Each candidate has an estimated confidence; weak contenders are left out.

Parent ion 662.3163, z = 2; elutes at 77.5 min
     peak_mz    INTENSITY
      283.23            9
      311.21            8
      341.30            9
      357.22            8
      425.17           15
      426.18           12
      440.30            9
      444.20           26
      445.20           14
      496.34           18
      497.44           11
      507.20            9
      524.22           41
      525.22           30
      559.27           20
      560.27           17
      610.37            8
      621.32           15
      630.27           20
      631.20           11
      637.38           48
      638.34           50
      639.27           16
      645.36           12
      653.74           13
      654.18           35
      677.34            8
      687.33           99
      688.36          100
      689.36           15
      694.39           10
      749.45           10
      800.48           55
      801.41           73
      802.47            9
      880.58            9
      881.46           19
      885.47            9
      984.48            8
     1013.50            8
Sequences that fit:
1. YFNVIGADPDGR	99%
Mods: none; Formula: C59H86N16O19; Share of listed intensity explained: 50%; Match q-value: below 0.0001; Organism: Prymnesium parvum; Neutral mass: 1322.618 Da; Order not shown by the fragments: Y1-F2, P9-R12
Explained peaks: 444.20 -> y4, 559.27 -> y5, 630.27 -> y6, 687.33 -> y7, 800.48 -> y8, 1013.50 -> y10, 311.21 -> b2, 425.17 -> b3, 524.22 -> b4, 637.38 -> b5, 694.39 -> b6, 881.46 -> y9-H2O, 507.20 -> b4-NH3, 677.34 -> b6-NH3, 283.23 -> a2, 496.34 -> a4, 654.18 -> precursor-NH3^2, 631.20 -> y6 13C

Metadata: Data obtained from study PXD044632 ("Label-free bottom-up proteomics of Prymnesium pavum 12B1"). Sampled organism(s): Prymnesium parvum. Sample conditions: strain: 12B1; material: lyophilized cell pellet; extract: tryptic peptides (urea/SDS lysate). For digestion, trypsin was used. The instrument was Orbitrap Fusion, and the fragmentation method was CID. Fragments were measured at unit resolution, so match them within 0.5 m/z.